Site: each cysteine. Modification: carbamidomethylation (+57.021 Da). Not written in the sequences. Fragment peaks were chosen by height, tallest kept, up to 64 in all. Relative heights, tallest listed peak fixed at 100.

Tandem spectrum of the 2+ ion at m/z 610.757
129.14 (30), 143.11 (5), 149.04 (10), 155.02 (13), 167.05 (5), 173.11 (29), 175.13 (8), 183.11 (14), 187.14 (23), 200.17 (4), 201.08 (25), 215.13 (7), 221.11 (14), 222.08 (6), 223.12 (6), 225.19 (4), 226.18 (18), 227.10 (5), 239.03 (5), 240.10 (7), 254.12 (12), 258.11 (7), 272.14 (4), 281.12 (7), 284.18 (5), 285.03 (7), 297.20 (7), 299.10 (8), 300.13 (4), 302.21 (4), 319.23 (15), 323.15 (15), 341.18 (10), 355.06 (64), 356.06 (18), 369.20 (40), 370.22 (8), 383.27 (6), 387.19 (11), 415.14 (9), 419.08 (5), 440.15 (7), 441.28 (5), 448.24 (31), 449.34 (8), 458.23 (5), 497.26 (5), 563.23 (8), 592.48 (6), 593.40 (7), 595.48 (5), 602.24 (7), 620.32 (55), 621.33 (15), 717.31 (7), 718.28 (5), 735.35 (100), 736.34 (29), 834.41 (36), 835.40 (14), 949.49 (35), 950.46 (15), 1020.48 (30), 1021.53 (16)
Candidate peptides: {"EAADVDGDEGSR": "very strong"}
Chemical formula: C46H73N15O24 | Matched intensity: 59% | Bonds covered: 9 of 11 | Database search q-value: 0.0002 | Protein's organism: Trypanosoma brucei | Order taken from the database: E1-A2, G10-S11
Assignments: y7 (735.35); y6 (620.32); b4-H2O (369.20); y8 (834.41); y9 (949.49); y4 (448.24); y10 (1020.48); y7 M+1 (736.34); a2 (173.11); b2 (201.08); y10 M+1 (1021.53); y3 (319.23); y9 M+1 (950.46); y6 M+1 (621.33); b2-H2O (183.11); y8 M+1 (835.40); b3-H2O (254.12); b4 (387.19); y4 M+1 (449.34); y5 (563.23); y1 (175.13); y7-H2O (717.31); a5 (458.23); y3-NH3 (302.21); b3 (272.14)

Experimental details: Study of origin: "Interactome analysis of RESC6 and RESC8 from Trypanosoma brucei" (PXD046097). Organism(s): Trypanosoma brucei. Conditions of this sample: strain: procyclic form 29-13; material: mitochondrial extract; extract: streptavidin pulldown of biotinylated proteins; genotype: RESC6-TurboID, RESC14 RNAi. Protease used: trypsin. The mass spectrometer used was Orbitrap Fusion Lumos, with HCD as the fragmentation method. Fragment masses are of low resolution, good to about 0.5 m/z.